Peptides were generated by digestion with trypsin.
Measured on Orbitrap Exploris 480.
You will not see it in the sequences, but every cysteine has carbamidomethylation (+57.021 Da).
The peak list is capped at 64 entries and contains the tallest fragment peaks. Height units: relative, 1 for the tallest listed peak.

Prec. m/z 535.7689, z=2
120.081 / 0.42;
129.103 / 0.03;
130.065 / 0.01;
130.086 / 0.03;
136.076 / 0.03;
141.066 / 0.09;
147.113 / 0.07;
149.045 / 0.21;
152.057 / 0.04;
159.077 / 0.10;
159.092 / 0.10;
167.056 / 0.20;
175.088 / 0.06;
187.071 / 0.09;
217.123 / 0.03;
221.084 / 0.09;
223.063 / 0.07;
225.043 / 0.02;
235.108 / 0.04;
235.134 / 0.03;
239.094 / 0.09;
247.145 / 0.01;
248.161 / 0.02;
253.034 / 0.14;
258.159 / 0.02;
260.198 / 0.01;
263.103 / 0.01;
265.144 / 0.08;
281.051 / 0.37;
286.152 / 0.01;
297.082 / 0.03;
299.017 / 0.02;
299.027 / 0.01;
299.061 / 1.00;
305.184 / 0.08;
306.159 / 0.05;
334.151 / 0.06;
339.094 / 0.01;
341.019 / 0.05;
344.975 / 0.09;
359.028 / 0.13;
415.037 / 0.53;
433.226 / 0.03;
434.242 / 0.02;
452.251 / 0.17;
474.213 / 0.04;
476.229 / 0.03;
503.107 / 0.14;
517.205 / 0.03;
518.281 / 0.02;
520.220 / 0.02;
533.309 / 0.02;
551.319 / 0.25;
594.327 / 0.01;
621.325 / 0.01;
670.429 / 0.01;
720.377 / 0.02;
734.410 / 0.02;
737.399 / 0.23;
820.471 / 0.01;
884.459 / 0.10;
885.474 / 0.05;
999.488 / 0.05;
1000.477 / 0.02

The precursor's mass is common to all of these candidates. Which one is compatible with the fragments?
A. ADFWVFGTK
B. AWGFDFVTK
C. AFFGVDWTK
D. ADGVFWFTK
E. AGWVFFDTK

Candidate A.

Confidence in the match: 99%
Peaks accounted for:
- 120.081: immonium F
- 551.319: y5
- 737.399: y6
- 452.251: y4
- 159.092: immonium W
- 884.459: y7
- 159.077: a2
- 187.071: b2
- 305.184: y3
- 147.113: y1
- 999.488: y8
- 129.103: y1-H2O
- 130.086: y1-NH3
- 433.226: int(FWV)
- 520.220: b4
- 533.309: y5-H2O
- 248.161: y2
- 720.377: y6-NH3
- 434.242: y4-H2O